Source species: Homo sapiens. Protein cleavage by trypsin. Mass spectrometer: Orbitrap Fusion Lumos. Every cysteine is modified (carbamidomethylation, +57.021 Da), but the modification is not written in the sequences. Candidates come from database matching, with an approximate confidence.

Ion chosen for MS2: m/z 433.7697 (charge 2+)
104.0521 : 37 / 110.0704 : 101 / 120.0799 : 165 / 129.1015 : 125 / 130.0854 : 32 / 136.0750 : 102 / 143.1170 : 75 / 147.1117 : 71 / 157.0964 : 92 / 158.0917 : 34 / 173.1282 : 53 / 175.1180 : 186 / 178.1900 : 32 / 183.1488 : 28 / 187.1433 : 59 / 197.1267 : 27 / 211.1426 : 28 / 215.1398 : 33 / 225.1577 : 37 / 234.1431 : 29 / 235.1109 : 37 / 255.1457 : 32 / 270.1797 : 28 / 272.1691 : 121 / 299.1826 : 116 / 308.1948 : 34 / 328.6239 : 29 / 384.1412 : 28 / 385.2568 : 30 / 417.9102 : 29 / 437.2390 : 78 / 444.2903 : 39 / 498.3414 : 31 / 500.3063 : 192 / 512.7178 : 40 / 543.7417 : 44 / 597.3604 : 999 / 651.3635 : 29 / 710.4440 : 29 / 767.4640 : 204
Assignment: VGLPPLE[Methyl]K
Chance of being right: 85%
Theoretical neutral mass: 865.5273 Da
Precursor mass error: -2.8 ppm
Intensity explained: 56%
Cleavages seen: 5 of 7
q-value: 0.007
Observed mass: 865.525 Da
Order not fixed by the main ion series: P5-E7
Matched peaks:
m/z 597.36: y5
m/z 767.46: y7
m/z 500.31: y4
m/z 129.10: a2
m/z 299.18: y5++
m/z 157.10: b2
m/z 147.11: y1
m/z 308.19: int LPP
m/z 130.09: y1-NH3
m/z 710.44: y6
m/z 270.18: b3
m/z 183.15: int LP-CO
m/z 211.14: int LP